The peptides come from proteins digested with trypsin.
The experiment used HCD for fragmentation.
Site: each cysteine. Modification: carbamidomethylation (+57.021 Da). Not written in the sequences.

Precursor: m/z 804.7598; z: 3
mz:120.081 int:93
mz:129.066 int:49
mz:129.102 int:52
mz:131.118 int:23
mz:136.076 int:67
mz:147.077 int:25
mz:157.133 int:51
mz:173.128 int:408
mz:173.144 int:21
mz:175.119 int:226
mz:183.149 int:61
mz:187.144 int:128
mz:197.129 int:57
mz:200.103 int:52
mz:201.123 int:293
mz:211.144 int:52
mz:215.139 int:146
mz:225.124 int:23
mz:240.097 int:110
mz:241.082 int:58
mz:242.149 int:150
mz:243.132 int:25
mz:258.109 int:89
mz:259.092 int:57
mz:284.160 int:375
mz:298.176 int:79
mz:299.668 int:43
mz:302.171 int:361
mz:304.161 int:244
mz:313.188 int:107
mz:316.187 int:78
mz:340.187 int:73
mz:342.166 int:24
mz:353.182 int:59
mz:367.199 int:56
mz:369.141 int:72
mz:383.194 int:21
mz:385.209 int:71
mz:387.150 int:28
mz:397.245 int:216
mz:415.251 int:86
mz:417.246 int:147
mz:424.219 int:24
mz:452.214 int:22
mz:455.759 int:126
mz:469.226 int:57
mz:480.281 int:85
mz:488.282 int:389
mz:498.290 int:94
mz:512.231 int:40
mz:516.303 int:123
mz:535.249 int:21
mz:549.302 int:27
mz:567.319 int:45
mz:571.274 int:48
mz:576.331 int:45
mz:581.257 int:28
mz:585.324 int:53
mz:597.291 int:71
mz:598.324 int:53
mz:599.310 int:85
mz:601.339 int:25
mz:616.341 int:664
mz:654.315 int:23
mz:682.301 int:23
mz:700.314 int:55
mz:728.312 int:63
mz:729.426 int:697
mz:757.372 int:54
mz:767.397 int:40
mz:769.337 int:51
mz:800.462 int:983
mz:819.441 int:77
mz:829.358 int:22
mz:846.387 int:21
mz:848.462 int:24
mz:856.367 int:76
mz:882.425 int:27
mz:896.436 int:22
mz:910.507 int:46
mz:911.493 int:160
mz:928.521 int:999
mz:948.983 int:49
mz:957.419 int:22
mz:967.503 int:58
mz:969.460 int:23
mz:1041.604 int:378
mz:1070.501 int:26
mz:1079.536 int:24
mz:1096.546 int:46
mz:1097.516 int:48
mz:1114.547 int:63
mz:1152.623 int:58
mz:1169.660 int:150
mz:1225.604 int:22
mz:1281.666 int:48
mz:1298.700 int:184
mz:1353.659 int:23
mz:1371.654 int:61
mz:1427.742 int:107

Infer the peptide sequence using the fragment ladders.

The precursor at m/z 804.7598, charge 3+, has a neutral mass of 2411.258 Da.

y series, C-terminal end first, starting from the mass of water plus a proton (19.018):
y1 175.119: +156.101 = R
y2 304.161: +129.042 = E
y3 417.246: +113.085 = L/I
y4 488.282: +71.036 = A
y5 616.341: +128.059 = Q
y6 729.426: +113.085 = L/I
y7 800.462: +71.036 = A
y8 928.521: +128.059 = Q
y9 1041.604: +113.083 = L/I
y10 1169.660: +128.056 = Q
y11 1298.700: +129.040 = E
y12 1427.742: +129.042 = E
Subtracting the last y ion from MH+: 984.52 = a gap that this step does not resolve

b series, reading in from the N-terminus, initial value a proton (1.007):
b2 201.123: +200.116 = possibly L/I + S, or T + V
b3 302.171: +101.048 = T
b4 415.251: +113.080 = L/I
b5 516.303: +101.052 = T
b(n) 1371.654: +855.351 = a gap that this step does not resolve

Across the two ladders, b 516.303 to the complement of y 1427.742: 469.23 = a gap that this step does not resolve

What the steps support is [200.116]TLT[469.23]EEQLQALQALER; they leave the rest open. L is written for L/I.

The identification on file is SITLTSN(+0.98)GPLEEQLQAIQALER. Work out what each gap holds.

- SI: calculated 200.116, observed 200.116
- SN(+0.98)GPL: calculated 469.217, observed 469.23
Peptide mass: 2411.254 Da (calculated).

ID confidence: 0.95
Assignments: [(175.119, "y1"), (304.161, "y2"), (417.246, "y3"), (488.282, "y4"), (616.341, "y5"), (729.426, "y6"), (800.462, "y7"), (928.521, "y8"), (1041.604, "y9"), (1169.660, "y10"), (1298.700, "y11"), (1427.742, "y12"), (819.441, "y14 2+"), (948.983, "y17 2+"), (201.123, "b2"), (302.171, "b3"), (415.251, "b4"), (516.303, "b5"), (1371.654, "b13"), (598.324, "y5-H2O"), (599.310, "y5-NH3"), (299.668, "y5-H2O 2+"), (910.507, "y8-H2O"), (911.493, "y8-NH3"), (455.759, "y8-H2O 2+"), (1152.623, "y10-NH3"), (576.331, "y10-H2O 2+"), (1281.666, "y11-NH3"), (284.160, "b3-H2O"), (397.245, "b4-H2O"), (498.290, "b5-H2O"), (585.324, "b6-H2O"), (757.372, "b8-H2O"), (967.503, "b10-H2O"), (1096.546, "b11-H2O"), (1225.604, "b12-H2O"), (1353.659, "b13-H2O"), (173.128, "a2"), (183.149, "int(PL-CO)"), (187.144, "int(IT-CO)"), (197.129, "int(IT-H2O)"), (200.103, "int(QA)"), (211.144, "int(PL)"), (215.139, "int(IT)"), (225.124, "int(LE-H2O)"), (240.097, "int(EQ-H2O)"), (241.082, "int(EE-H2O)"), (242.149, "int(QL)"), (243.132, "int(LE)"), (258.109, "int(EQ)"), (259.092, "int(EE)"), (298.176, "int(TLT-H2O)"), (313.188, "int(LQA)"), (316.187, "int(TLT)"), (340.187, "int(PLE)"), (369.141, "int(EEQ-H2O)"), (383.194, "int(N(+0.98)GPL)"), (387.150, "int(EEQ)"), (469.226, "int(PLEE)"), (597.291, "int(PLEEQ)")]